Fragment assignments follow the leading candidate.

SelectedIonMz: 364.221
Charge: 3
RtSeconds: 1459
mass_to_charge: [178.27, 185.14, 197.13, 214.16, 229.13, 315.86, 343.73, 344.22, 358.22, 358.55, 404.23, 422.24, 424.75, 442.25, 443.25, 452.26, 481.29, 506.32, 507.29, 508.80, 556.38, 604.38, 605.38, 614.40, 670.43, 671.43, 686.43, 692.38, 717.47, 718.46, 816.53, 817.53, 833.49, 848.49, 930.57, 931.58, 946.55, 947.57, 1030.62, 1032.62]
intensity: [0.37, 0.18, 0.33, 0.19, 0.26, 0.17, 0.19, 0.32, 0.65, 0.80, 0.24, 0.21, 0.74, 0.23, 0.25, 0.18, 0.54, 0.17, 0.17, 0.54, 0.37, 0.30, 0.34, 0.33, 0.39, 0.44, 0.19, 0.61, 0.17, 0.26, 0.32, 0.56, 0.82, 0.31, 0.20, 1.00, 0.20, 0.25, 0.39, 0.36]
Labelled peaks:
686.43  y5
343.73  y5²⁺
556.38  z4
670.43  z5
422.24  c4
692.38  c6
848.49  c7
424.75  c7²⁺
481.29  c8²⁺
671.43  z5+H
358.22  precursor-H2O³⁺
358.55  precursor-NH3³⁺
Leading candidate: SIFGNRRLK, probability 98%
Mods: none
Chemical formula: C48H83N17O12
Calculated mass: 1089.6407 Da
Bonds covered: 5 of 8
From protein: Peroxiredoxin-5, mitochondrial (PRDX5, P30044)
Organism: Homo sapiens
Observed mass: 1089.641 Da
Order not shown by the fragments: S1-G4

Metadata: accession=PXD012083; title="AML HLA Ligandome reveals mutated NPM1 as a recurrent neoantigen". Organism(s): Homo sapiens. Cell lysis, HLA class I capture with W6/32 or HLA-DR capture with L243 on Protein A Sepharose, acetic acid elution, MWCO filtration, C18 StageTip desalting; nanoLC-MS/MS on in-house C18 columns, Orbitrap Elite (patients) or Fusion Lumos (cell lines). Recorded for this sample: clinical group: acute myeloid leukemia; extract: HLA-bound peptides (immunoprecipitation). The experiment did not involve protease digestion of the sample. Dissociation method: EThcD.